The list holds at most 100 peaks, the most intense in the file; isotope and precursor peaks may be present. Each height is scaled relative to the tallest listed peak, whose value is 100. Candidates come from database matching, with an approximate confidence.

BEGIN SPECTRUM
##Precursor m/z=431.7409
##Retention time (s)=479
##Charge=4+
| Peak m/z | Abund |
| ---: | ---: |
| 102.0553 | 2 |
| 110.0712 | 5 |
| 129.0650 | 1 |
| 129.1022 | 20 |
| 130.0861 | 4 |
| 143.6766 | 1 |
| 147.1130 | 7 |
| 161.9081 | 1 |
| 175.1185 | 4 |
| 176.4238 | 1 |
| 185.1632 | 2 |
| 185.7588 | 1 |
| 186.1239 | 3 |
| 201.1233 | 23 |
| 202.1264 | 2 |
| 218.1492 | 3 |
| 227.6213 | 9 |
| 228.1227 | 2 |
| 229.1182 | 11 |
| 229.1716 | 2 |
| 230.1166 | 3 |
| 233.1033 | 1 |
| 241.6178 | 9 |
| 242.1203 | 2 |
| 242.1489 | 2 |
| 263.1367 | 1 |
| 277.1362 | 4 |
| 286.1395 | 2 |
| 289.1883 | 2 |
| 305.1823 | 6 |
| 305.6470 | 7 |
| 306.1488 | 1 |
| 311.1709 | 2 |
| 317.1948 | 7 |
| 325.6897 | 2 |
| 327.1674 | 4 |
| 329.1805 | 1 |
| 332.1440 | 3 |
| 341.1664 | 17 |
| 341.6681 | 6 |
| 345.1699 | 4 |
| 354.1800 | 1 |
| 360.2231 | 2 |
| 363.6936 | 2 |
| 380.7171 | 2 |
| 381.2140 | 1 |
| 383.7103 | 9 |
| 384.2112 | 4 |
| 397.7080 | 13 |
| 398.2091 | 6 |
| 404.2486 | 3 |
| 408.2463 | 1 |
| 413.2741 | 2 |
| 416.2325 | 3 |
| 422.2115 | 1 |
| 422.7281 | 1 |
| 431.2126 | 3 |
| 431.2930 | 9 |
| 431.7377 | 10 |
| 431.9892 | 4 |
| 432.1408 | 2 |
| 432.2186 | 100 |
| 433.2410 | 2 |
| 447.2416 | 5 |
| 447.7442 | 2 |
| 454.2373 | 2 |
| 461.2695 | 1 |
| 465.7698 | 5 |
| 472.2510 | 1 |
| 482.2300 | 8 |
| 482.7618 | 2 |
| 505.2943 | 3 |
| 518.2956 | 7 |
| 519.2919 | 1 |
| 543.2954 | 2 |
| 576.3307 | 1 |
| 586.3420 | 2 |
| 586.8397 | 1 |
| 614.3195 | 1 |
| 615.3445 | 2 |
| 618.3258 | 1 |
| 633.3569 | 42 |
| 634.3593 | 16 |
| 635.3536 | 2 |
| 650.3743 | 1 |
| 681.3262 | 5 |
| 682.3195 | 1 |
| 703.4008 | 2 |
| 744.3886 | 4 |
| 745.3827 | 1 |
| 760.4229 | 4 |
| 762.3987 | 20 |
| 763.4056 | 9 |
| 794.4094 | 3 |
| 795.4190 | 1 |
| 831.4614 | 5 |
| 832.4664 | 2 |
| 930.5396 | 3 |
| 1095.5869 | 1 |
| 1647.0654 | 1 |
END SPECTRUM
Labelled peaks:
- 147.1130: y1 +K
- 218.1492: y2 +A
- 289.1883: y3 +A
- 360.2231: y4 +A
- 461.2695: y5 +T
- 518.2956: y6 +G
- 703.4008: y8 +GK
- 760.4229: y9 +G
- 380.7171: y9++
- 831.4614: y10 +A
- 416.2325: y10++
- 930.5396: y11 +V
- 465.7698: y11++
- 586.3420: y14++ +GAI
- 345.1699: b3 +RMG
- 482.2300: b4 +H
- 241.6178: b4++
- 277.1362: b5++ +A
- 305.6470: b6++ +G
- 681.3262: b7 +A
- 341.1664: b7++
- 794.4094: b8 +I
- 397.7080: b8++
- 447.2416: b9++ +V
- 482.7618: b10++ +A
- 129.1022: y1-H2O
- 130.0861: y1-NH3
- 201.1233: y2-NH3
- 233.1033: b4-NH3++
- 745.3827: b17-NH3++
- 431.7377: prec++++
- 129.0650: internal AG
- 186.1239: internal GK
- 242.1489: internal GAI
- 110.0712: H immonium
- 202.1264: y2-NH3 13C
- 242.1203: b4++ 13C
- 306.1488: b6++ 13C
- 341.6681: b7++ 13C
- 398.2091: b8++ 13C
- 431.9892: prec++++ 13C
- 447.7442: b9++ 13C
- 586.8397: y14++ 13C
- 795.4190: b8 13C
- 832.4664: y10 13C
Call: RMGHAGAIVAGGKGTAAAK
How sure: 0.99
Calculated mass: 1722.9312 Da | Intensity explained: 41% | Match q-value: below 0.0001 | Protein: Succinate--CoA ligase [ADP-forming] subunit alpha (sucD, B2UMH4) | Protein positions: 246-264 | Organism: Akkermansia muciniphila | Measured neutral mass: 1722.934 Da | Order not shown by the fragments: R1-G3, G12-K13

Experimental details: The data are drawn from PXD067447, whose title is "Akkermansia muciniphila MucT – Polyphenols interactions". Organism of origin: Akkermansia muciniphila ATCC BAA-835. Proteins were cut into peptides with trypsin. Note that the data were acquired on Orbitrap Exploris 480 with HCD fragmentation.